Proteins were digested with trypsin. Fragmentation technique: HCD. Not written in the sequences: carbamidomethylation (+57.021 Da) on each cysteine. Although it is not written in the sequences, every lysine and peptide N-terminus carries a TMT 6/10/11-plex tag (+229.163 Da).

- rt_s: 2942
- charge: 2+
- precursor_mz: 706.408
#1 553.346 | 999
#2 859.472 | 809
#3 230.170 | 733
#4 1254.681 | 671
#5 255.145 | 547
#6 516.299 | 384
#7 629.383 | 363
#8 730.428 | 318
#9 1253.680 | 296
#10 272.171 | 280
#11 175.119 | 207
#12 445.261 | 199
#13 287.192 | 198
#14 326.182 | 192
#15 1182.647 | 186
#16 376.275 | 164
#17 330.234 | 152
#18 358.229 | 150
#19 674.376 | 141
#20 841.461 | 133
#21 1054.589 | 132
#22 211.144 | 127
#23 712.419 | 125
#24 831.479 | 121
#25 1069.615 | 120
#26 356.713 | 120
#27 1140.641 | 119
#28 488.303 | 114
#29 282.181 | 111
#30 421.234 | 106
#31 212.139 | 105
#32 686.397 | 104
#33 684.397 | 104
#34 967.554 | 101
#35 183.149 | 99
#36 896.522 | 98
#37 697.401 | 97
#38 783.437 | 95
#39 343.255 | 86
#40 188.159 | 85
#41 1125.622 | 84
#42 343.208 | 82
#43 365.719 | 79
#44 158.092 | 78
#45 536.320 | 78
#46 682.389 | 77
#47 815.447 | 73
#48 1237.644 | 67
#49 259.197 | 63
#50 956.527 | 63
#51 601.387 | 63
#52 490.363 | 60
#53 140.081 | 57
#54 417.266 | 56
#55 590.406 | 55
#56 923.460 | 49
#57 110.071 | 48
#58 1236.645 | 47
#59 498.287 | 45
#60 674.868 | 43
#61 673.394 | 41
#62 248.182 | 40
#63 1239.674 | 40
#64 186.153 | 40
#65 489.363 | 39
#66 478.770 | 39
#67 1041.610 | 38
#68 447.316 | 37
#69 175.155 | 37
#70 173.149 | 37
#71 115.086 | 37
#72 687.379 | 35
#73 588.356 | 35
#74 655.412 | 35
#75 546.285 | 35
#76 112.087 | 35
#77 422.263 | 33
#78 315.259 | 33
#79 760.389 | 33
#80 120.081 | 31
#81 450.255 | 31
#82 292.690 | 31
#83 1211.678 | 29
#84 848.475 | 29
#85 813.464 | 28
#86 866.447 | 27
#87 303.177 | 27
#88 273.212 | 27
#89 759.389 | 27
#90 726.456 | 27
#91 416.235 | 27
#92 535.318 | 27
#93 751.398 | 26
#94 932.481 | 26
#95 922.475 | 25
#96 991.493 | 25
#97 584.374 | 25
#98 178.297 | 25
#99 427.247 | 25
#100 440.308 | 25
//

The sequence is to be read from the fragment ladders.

The precursor at m/z 706.408 with charge 2+ has a neutral mass of 1410.801 Da.

y series, reading in from the C-terminus, initial value water plus a proton (19.018):
y1 175.119: +156.101 = R
y2 272.171: +97.052 = P
y3 343.208: +71.037 = A
y5 553.346: +210.138 = a gap, perhaps L/I + P
y6 682.389: +129.043 = E
y7 783.437: +101.048 = T
y8 896.522: +113.085 = L/I
y9 967.554: +71.032 = A
y10 1054.589: +87.035 = S
y11 1125.622: +71.033 = A
How far from the last y ion to MH+? 286.19 = G with the terminal +229.16

b series, reading in from the N-terminus, initial value a proton (1.007):
b1 287.192: +286.185 = G with the terminal +229.16
b2 358.229: +71.037 = A
b3 445.261: +87.032 = S
b4 516.299: +71.038 = A
b5 629.383: +113.084 = L/I
b6 730.428: +101.045 = T
b7 859.472: +129.044 = E
b8 956.527: +97.055 = P
b9 1069.615: +113.088 = L/I
b10 1140.641: +71.026 = A
MH+ less water exceeds the last b ion by 253.16, corresponding to a gap, perhaps P + R

Assigned peptide GASALTEPLAPR, theoretical mass 1410.803 Da. Telling L from I takes more than these masses.

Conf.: 0.99
Fragment annotation: Imm-R-NH3 112.087; y1-NH3 158.092; y1 175.119; int. PL-CO 183.149; int. PL 211.144; intact tag 230.170; y2-NH3 255.145; a1 259.197; y2 272.171; int. PLA 282.181; b1 287.192; y3-NH3 326.182; a2 330.234; y3 343.208; b2 358.229; a3 417.266; b3-H2O 427.247; b3 445.261; a4 488.303; b4-H2O 498.287; b4 516.299; y5-NH3 536.320; y5 553.346; a5 601.387; b5 629.383; y6 682.389; parent-H2O++ 697.401; b6-H2O 712.419; b6 730.428; y7 783.437; a7 831.479; b7-H2O 841.461; b7 859.472; y8 896.522; b8 956.527; y9 967.554; a9 1041.610; y10 1054.589; b9 1069.615; y11 1125.622; b10 1140.641